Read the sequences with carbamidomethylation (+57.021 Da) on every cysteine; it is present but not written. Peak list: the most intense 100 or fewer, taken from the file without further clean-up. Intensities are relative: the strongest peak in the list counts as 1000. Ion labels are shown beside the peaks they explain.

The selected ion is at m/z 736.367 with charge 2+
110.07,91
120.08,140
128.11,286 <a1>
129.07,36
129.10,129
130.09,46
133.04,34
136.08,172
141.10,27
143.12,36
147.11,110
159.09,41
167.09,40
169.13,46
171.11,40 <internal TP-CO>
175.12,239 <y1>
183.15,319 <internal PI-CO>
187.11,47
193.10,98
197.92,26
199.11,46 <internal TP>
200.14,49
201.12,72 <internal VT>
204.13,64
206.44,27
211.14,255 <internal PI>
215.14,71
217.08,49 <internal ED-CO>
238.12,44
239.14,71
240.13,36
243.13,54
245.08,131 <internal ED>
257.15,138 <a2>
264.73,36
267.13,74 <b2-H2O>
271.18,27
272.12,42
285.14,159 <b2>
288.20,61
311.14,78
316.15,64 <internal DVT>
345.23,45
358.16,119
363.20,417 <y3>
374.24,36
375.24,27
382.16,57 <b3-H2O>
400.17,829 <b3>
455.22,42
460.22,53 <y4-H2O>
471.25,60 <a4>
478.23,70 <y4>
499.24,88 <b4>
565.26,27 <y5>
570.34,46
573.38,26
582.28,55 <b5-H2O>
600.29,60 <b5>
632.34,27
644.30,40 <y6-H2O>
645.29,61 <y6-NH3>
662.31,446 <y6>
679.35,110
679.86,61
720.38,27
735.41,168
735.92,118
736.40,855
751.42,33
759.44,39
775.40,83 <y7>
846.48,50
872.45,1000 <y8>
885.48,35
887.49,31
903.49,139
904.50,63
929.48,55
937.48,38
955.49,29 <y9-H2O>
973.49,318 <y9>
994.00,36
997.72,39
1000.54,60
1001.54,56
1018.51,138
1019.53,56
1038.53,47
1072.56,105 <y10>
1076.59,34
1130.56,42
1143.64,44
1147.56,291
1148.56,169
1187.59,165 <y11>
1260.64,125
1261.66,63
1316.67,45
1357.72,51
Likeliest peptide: [Acetyl]-IEDVTPIPSDSTR
Probability correct: 0.99
Chemical formula: C62H102N16O25
Calculated monoisotopic mass: 1470.7202 Da
Matched intensity: 53%
Protein match: Small ribosomal subunit protein uS11 (RPS14, P62263)
Species: Homo sapiens
Observed mass: 1470.719 Da
Residues whose order the peaks leave open: I1-E2, S11-T12

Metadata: Sample: Homo sapiens. Sample conditions: clinical group: histologically normal; time: adult; material: rectum; extract: SDS-PAGE gel protein fractionation; method: gel fractionation, LTQ Orbitrap Elite; fraction: 22. Digestion was done with trypsin. Acquired with HCD fragmentation.